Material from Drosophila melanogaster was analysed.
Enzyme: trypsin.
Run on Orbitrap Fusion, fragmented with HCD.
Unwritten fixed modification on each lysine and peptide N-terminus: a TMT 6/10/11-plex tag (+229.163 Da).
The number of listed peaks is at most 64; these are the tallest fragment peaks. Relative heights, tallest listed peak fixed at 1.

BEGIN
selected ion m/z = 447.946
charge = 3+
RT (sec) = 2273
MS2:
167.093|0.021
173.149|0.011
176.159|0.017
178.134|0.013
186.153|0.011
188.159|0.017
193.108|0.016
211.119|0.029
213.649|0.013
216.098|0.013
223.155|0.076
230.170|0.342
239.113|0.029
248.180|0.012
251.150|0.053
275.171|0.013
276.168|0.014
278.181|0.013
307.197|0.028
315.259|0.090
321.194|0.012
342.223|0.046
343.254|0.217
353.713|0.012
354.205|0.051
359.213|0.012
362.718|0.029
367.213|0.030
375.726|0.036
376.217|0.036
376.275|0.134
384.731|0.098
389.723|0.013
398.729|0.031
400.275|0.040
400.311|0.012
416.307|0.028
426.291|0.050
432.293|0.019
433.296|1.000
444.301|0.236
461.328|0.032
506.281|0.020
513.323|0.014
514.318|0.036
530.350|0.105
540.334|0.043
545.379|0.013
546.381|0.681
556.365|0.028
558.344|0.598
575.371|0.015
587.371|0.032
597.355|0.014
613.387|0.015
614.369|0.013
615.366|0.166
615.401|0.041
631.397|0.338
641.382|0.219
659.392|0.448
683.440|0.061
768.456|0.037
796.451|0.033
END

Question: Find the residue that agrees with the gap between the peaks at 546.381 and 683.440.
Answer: It works out to 137.059, which fits histidine (H) (residue mass 137.059).

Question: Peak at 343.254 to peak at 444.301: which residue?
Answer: The gap comes to 101.047. The residue that fits is threonine (T), residue mass 101.048.

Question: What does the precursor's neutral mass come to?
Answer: Multiplying (m/z − 1.00728) by 3 gives a neutral mass of 1340.816 Da.

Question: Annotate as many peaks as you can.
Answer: 376.28 [y1 +K]; 433.30 [y2 +G]; 546.38 [y3 +L]; 683.44 [y4 +H]; 342.22 [y4(2+)]; 343.25 [b1 +L]; 444.30 [b2 +T]; 558.34 [b3 +N]; 659.39 [b4 +T]; 796.45 [b5 +H]; 398.73 [b5(2+)]; 426.29 [b2-H2O]; 540.33 [b3-H2O]; 641.38 [b4-H2O]; 389.72 [b5-H2O(2+)]; 315.26 [a1]; 416.31 [a2]; 530.35 [a3]; 631.40 [a4]; 768.46 [a5]; 211.12 [int TH-CO]; 216.10 [int TN]; 223.16 [int HL-CO]; 239.11 [int TH]; 251.15 [int HL]; 230.17 [tag ion]

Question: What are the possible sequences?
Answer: LTNTHLGK
Confidence: 0.99

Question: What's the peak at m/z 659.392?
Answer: The peak at m/z 659.392 belongs to b4, i.e. the first 4 residues (LTNT), charge 1+.

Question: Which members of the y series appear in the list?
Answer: y1, y2, y3 and y4.